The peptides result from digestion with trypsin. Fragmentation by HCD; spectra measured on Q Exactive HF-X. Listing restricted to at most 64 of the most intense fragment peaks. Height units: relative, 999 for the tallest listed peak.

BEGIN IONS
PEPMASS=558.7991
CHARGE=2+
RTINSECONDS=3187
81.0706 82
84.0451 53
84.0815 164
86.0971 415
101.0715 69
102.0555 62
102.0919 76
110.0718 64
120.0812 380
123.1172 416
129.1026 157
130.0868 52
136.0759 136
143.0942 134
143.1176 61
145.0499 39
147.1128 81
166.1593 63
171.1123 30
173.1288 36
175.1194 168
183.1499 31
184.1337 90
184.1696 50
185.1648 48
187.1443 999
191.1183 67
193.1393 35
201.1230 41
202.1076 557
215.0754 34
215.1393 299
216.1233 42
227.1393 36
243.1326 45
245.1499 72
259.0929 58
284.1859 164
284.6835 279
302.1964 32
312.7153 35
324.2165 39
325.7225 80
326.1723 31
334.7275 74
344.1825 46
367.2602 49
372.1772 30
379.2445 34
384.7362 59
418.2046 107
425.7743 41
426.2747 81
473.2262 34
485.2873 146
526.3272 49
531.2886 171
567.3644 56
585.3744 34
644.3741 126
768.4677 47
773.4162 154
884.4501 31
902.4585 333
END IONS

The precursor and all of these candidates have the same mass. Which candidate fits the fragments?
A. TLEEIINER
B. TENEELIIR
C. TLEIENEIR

Final answer: A, TLEEIINER. Matching the b and y ions to the spectrum gives 9 for A, 1 for B and 6 for C.

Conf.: 99%
Fragment matches:
84.0451 → imm E-H2O
86.0971 → imm L/I
102.0555 → imm E
175.1194 → y_1
187.1443 → a_2
215.1393 → b_2
326.1723 → b_3-H2O
344.1825 → b_3
372.1772 → internal LEE
418.2046 → y_3
473.2262 → b_4
531.2886 → y_4
644.3741 → y_5
773.4162 → y_6
884.4501 → y_7-H2O
902.4585 → y_7